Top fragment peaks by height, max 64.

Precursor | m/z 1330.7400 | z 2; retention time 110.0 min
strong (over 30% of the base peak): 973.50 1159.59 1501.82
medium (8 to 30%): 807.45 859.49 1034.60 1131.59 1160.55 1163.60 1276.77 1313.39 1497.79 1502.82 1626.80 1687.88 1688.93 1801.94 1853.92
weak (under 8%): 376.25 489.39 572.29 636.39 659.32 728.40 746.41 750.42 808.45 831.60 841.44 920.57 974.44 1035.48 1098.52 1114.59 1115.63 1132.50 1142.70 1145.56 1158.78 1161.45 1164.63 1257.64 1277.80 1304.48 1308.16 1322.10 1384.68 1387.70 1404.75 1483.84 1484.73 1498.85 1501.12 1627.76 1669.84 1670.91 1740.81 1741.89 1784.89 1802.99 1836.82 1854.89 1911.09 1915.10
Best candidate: [TMT6plex]-VNESSLNWPQLENIGNFIK[TMT6plex] (99%)
Chemical formula: C115[13C]8H192N28[15N]2O35
Cleavages seen: 16 of 18
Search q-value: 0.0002
From protein: Calponin-3 (CNN3, Q15417)
Position in protein: 73-91
Taxon: Homo sapiens
Residues the ladder does not order: V1-E3
Fragment matches: 1501.82 -> y11, 1159.59 -> b8, 973.50 -> b7, 1502.82 -> y11 isotope, 1687.88 -> y12, 807.45 -> y5, 1034.60 -> y7, 1853.92 -> b14, 1131.59 -> a8, 1626.80 -> b12, 1801.94 -> y13, 1163.60 -> y8, 859.49 -> b6, 1160.55 -> b8 isotope, 1276.77 -> y9, 1497.79 -> b11, 1688.93 -> y12 isotope, 1384.68 -> b10, 974.44 -> b7 isotope, 1484.73 -> y11-NH3, 1740.81 -> b13, 746.41 -> b5, 1915.10 -> y14, 920.57 -> y6, 572.29 -> b3, 1483.84 -> y11-H2O, 636.39 -> y3, 1784.89 -> y13-NH3, 1627.76 -> b12 isotope, 659.32 -> b4, 1802.99 -> y13 isotope, 841.44 -> b6-H2O, 1404.75 -> y10, 1164.63 -> y8 isotope, 1854.89 -> b14 isotope, 808.45 -> y5 isotope, 1035.48 -> y7 isotope, 1669.84 -> y12-H2O, 376.25 -> y1, 1277.80 -> y9 isotope, 489.39 -> y2, 750.42 -> y4, 1387.70 -> y10-NH3, 1145.56 -> y8-H2O, 728.40 -> b5-H2O, 1836.82 -> b14-NH3, 1741.89 -> b13 isotope, 1498.85 -> b11 isotope, 1911.09 -> b15

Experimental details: Sample species: Homo sapiens. Conditions of this sample: material: formalin-fixed paraffin-embedded tumour tissue; clinical group: soft tissue sarcoma; mixed: 10 sarcoma patient samples plus pooled reference; fraction: high-pH fraction 05. Protein digestion was performed with trypsin. Fragment spectra were generated by CID and measured on Orbitrap Fusion Lumos. Expect fragment mass errors of up to 0.5 m/z.